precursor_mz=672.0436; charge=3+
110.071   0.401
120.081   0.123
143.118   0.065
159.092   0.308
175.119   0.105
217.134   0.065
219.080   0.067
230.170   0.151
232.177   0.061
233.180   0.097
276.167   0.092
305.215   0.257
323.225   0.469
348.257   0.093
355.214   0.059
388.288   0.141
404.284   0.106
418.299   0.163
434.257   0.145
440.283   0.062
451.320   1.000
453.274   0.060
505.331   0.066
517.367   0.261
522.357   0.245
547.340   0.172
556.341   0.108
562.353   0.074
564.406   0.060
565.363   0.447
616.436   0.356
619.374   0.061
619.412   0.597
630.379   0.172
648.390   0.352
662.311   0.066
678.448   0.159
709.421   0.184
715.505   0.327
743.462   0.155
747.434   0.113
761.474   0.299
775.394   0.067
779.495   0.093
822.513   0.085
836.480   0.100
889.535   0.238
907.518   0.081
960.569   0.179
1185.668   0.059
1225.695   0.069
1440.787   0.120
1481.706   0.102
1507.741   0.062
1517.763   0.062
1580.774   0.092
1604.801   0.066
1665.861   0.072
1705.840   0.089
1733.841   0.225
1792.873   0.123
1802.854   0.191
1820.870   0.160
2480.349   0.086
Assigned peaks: 451.32 [y1], 565.36 [y2], 836.48 [y5], 907.52 [y6], 434.26 [b1], 547.34 [b2], 648.39 [b3], 761.47 [b4], 889.54 [b5], 960.57 [b6], 630.38 [b3-H2O], 743.46 [b4-H2O], 305.22 [tag ion]
Proposed sequence: [TMTpro]-ELTLQAM[Oxidation]ADGVNK[TMTpro]
ID confidence: firm, 99%
Close rivals: nothing close
Modifications: a TMTpro tag on the N-terminus, oxidation on M7 and a TMTpro tag on K13
Monoisotopic mass: 2013.1062 Da
Precursor mass error: +1.4 ppm
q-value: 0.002
Observed mass: 2013.109 Da

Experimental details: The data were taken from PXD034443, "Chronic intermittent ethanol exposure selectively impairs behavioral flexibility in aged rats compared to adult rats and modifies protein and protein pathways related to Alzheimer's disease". Sample: Rattus norvegicus. Recorded for this sample: material: hippocampus; time: aged (70 weeks old at start); tmt mix: ethanol gavage and water gavage rats; fraction: 24. Proteolytic enzyme: trypsin. Acquisition was done on Q Exactive HF.